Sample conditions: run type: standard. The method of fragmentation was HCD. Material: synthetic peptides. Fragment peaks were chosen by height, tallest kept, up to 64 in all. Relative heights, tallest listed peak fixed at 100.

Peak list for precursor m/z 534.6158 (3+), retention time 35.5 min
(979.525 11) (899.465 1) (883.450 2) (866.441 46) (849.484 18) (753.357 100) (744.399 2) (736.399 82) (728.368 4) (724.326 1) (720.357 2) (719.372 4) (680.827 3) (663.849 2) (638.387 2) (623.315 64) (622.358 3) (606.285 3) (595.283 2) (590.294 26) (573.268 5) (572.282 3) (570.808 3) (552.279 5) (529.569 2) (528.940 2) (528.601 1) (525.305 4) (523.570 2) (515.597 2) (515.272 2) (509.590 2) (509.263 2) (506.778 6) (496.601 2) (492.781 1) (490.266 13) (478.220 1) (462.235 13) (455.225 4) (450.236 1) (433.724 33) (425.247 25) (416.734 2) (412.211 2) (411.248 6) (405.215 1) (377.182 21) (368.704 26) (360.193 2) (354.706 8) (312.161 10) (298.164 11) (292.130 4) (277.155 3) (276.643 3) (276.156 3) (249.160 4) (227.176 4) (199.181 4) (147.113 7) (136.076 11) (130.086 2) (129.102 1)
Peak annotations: y1 +K (147.11), y2 +E (276.16), y3 +W (462.24), y4 +Q (590.29), y5 +Y (753.36), y5++ (377.18), y6 +L (866.44), y6++ (433.72), y7 +L (979.53), y7++ (490.27), y12++ (744.40), y12+++ (496.60), b4 (455.23), b5 +P (552.28), b5++ (276.64), b6 +A (623.32), b6++ (312.16), b7 +L (736.40), b7++ (368.70), b8 +L (849.48), b8++ (425.25), b9++ +Y (506.78), b10++ +Q (570.81), b11++ +W (663.85), b12++ +E (728.37), y1-H2O (129.10), y1-NH3 (130.09), y4-H2O (572.28), y4-NH3 (573.27), b6-NH3 (606.29), b7-NH3 (719.37), b7-NH3++ (360.19), b8-NH3++ (416.73), prec-NH3+++ (528.94), int LL-CO (199.18), int LL (227.18), int LY-CO (249.16), int LY (277.16), int YQ (292.13), int LYQ (405.22), int PKDPAL (622.36), Imm-Y (136.08)
Peptide: NPKDPALLYQWEK (99%)
Modified residues: none
Theoretical neutral mass: 1600.8249 Da
Matched intensity: 91%